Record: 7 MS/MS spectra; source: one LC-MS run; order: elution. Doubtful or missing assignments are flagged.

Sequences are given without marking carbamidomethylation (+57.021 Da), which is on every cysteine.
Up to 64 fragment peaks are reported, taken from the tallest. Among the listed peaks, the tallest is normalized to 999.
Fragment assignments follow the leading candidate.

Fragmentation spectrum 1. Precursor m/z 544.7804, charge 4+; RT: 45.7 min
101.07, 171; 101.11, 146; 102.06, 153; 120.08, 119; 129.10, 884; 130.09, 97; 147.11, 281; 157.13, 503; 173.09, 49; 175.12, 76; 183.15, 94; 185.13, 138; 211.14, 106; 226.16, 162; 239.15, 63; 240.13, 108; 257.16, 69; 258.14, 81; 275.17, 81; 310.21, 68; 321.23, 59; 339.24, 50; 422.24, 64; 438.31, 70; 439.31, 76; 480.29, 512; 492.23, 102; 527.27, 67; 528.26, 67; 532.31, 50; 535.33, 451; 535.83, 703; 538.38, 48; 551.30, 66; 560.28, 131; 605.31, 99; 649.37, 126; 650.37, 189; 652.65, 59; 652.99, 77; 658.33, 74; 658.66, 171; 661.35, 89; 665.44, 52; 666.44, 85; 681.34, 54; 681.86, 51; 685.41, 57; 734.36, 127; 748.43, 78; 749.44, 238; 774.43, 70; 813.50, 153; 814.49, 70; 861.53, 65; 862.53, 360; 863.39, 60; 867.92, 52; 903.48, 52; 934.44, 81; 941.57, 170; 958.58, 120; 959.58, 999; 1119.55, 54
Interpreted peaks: 101.07 -> imm. Q; 101.11 -> imm. K; 102.06 -> imm. E; 129.10 -> y1-H2O; 130.09 -> y1-NH3; 147.11 -> y1; 157.13 -> a2; 185.13 -> b2; 257.16 -> y2-H2O; 258.14 -> y2-NH3; 275.17 -> y2; 532.31 -> y4; 560.28 -> y9²⁺; 661.35 -> y5; 681.34 -> y11²⁺; 685.41 -> b6; 774.43 -> y6; 867.92 -> y14²⁺; 903.48 -> y7; 1119.55 -> y9
Peptide matches:
1. ALQKIMENQSEELEEKQK selected as M+1, probability 0.98

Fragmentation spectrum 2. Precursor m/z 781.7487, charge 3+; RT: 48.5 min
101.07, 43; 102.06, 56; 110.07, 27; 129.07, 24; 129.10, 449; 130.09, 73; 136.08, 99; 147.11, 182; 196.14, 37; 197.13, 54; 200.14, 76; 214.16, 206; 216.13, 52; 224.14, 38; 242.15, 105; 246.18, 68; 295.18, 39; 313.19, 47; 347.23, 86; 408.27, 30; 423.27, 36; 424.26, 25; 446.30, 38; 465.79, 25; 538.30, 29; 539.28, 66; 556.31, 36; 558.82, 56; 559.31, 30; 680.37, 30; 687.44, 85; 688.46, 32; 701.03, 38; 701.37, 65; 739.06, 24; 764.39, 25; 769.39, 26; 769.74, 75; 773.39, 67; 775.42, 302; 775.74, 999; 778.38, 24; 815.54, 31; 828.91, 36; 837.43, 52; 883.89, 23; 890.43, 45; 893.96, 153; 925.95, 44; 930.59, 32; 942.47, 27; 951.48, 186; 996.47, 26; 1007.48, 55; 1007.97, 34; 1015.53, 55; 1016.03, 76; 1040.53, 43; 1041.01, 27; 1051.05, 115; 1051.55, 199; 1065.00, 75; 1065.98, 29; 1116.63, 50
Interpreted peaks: 101.07 -> a1; 102.06 -> imm. E; 129.07 -> int. GA; 129.10 -> y1-H2O; 130.09 -> y1-NH3; 147.11 -> y1; 200.14 -> int. AK; 214.16 -> a2; 224.14 -> b2-H2O; 242.15 -> b2; 246.18 -> y2; 295.18 -> b3-H2O; 313.19 -> b3; 347.23 -> y3; 408.27 -> y8²⁺; 423.27 -> b4-H2O; 424.26 -> b4-NH3; 446.30 -> y4; 465.79 -> y9²⁺; 538.30 -> b5-H2O; 539.28 -> b5-NH3; 556.31 -> b5; 558.82 -> y11²⁺; 680.37 -> y13²⁺; 687.44 -> y7; 701.03 -> y20³⁺; 701.37 -> y20³⁺+i; 764.39 -> y15-H2O²⁺; 773.39 -> y15²⁺; 775.42 -> parent-H2O³⁺; 775.74 -> parent-NH3³⁺; 815.54 -> y8; 828.91 -> y16-NH3²⁺; 837.43 -> y16²⁺; 893.96 -> y17²⁺; 942.47 -> y18-H2O²⁺; 951.48 -> y18²⁺; 1015.53 -> y19²⁺; 1016.03 -> y19²⁺+i; 1040.53 -> b20-NH3²⁺; 1051.05 -> y20²⁺; 1051.55 -> y20²⁺+i; 1116.63 -> y11
Peptide matches:
1. QIAKN(+0.98)LQGENEGEDKGAIVTVK selected as M+1, probability 0.90

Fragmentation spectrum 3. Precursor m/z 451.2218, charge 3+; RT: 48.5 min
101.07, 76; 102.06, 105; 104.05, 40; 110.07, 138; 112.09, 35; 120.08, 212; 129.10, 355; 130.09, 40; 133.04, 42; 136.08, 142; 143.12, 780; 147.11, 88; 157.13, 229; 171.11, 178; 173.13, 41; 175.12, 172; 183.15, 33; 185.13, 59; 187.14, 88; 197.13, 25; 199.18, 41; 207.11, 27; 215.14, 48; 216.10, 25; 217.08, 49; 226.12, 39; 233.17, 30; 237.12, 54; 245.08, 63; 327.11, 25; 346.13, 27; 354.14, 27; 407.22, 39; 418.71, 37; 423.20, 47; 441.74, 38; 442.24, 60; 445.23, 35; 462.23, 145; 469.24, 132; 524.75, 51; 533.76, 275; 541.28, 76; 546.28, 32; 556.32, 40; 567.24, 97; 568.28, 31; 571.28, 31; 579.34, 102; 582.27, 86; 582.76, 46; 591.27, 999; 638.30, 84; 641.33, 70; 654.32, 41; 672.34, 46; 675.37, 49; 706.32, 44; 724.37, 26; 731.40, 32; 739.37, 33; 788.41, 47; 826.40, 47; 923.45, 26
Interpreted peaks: 102.06 -> imm. E; 110.07 -> imm. H; 112.09 -> imm. R-NH3; 133.04 -> imm. C(cam); 157.13 -> a2; 175.12 -> y1; 185.13 -> b2; 462.23 -> y8²⁺; 579.34 -> y5; 739.37 -> y6; 826.40 -> y7; 923.45 -> y8
Peptide matches:
1. AIEDPSCPHGIR, probability 0.80

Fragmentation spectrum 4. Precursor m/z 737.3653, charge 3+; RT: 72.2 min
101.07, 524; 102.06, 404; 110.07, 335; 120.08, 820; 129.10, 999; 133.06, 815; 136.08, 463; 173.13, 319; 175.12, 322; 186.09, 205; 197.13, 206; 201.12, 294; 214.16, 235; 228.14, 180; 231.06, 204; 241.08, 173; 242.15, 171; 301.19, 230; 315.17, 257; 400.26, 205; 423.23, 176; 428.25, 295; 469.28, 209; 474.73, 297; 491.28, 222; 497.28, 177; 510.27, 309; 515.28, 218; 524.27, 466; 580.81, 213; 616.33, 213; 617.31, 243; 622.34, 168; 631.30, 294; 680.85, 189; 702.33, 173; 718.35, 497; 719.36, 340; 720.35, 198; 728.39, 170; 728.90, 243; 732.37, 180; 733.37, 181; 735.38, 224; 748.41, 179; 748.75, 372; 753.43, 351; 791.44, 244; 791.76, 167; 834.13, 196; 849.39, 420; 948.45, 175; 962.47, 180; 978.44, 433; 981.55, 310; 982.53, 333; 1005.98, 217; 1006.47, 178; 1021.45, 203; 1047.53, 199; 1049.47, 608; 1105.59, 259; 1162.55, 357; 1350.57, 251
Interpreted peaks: 101.07 -> imm. Q; 102.06 -> imm. E; 110.07 -> imm. H; 175.12 -> y1; 474.73 -> b8²⁺; 524.27 -> b9²⁺; 580.81 -> b10²⁺; 616.33 -> b11²⁺; 617.31 -> y6; 680.85 -> b12²⁺; 718.35 -> y7; 849.39 -> y8; 948.45 -> b8; 978.44 -> y9; 1047.53 -> b9; 1049.47 -> y10; 1162.55 -> y11
Peptide matches:
1. DHNKPVQEVIAEMTNGGVDR selected as M+1, probability 0.85

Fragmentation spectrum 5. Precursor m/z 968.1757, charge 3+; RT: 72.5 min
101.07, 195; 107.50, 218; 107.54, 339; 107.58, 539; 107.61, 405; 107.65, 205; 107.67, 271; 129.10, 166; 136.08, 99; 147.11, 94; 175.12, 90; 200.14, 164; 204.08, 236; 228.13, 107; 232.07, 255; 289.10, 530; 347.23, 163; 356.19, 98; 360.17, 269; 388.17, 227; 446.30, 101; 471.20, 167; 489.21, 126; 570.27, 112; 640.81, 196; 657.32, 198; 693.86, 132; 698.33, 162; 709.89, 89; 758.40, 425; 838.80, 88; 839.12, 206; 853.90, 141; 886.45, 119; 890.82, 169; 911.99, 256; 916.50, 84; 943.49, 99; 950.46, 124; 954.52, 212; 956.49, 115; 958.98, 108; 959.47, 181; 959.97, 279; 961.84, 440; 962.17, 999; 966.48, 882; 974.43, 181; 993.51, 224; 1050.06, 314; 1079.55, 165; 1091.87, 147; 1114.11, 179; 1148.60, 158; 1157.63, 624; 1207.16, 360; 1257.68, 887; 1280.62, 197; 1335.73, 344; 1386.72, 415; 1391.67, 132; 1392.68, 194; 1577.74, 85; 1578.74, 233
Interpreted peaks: 136.08 -> imm. Y; 175.12 -> y1; 200.14 -> int. LN-CO; 204.08 -> a2; 228.13 -> int. LN; 232.07 -> b2; 289.10 -> b3; 360.17 -> a4; 388.17 -> b4; 471.20 -> b5-H2O; 489.21 -> b5; 570.27 -> b6-H2O; 693.86 -> y12²⁺; 758.40 -> b14²⁺; 886.45 -> y15²⁺; 890.82 -> y24³⁺; 911.99 -> b17²⁺; 916.50 -> b9; 961.84 -> parent-H2O³⁺; 962.17 -> parent-NH3³⁺; 966.48 -> y8; 993.51 -> y17²⁺; 1050.06 -> y18²⁺; 1079.55 -> y9; 1114.11 -> y19²⁺; 1157.63 -> y20²⁺; 1207.16 -> y21²⁺; 1257.68 -> y22²⁺; 1335.73 -> y24²⁺; 1386.72 -> y12
Peptide matches:
1. CAGVTVSKLTLNRN(+0.98)GLHLPSYSPYPR selected as M+1, probability 0.90

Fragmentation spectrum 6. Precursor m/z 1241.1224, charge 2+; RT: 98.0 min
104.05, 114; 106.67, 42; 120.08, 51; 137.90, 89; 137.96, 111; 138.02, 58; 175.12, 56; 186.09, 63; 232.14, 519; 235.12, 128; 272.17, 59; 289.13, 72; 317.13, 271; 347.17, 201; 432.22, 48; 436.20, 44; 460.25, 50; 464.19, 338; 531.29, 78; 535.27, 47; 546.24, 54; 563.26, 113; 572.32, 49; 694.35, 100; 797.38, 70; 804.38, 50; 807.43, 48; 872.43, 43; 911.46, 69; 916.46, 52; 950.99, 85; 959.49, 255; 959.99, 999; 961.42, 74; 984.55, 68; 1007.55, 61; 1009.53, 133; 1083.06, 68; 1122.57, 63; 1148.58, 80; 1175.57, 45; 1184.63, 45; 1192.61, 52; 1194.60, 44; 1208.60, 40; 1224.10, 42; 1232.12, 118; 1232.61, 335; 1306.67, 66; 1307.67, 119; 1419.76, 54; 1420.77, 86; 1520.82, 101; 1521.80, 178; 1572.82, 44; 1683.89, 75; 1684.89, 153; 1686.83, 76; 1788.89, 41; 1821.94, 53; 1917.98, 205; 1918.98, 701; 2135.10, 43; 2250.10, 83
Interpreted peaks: none
Peptide matches: no confident match

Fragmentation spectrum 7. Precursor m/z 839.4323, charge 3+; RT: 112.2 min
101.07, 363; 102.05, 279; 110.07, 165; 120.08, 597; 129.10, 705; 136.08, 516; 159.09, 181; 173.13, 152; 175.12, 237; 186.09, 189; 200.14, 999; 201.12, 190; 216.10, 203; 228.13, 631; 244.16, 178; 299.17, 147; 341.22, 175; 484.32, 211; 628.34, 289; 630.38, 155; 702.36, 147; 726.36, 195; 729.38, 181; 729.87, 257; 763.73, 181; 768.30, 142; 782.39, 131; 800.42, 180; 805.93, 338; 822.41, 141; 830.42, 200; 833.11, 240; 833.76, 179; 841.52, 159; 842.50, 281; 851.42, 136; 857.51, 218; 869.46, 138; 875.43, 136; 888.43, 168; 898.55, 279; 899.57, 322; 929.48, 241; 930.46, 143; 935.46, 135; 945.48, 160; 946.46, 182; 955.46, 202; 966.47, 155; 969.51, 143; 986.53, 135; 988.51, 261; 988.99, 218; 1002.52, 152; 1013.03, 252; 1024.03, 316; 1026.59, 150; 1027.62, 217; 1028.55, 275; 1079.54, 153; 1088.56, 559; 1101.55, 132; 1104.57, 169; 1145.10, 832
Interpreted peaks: 101.07 -> imm. Q; 102.05 -> imm. E; 136.08 -> imm. Y; 175.12 -> y1; 628.34 -> y6; 729.38 -> y7; 800.42 -> y8; 833.76 -> parent-NH3³⁺; 869.46 -> b9; 888.43 -> y16²⁺; 929.48 -> y9; 945.48 -> y18²⁺; 1028.55 -> y10
Peptide matches:
1. IITEAVGGQVVEQ(+0.98)YVEATPVEAGR, probability 0.40
2. IITEAVGGQVVEQYVEATPVEAGR selected as M+1, probability 0.15
3. NILEASYDTKFEEINKVLFSR, probability 0.10
4. IITEAVGGQ(+0.98)VVEQYVEATPVEAGR, probability 0.10

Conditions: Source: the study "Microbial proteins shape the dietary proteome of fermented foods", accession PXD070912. Metaproteomic survey of 17 fermented foods, each analysed in triplicate, to measure how much microbial protein contributes to the food proteome. This subset holds three tempeh runs. Conditions of this sample: material: tempeh; extract: SDS lysate, S-Trap tryptic peptides. Proteolysis was carried out with trypsin. Data were collected with HCD fragmentation on Orbitrap Exploris 480.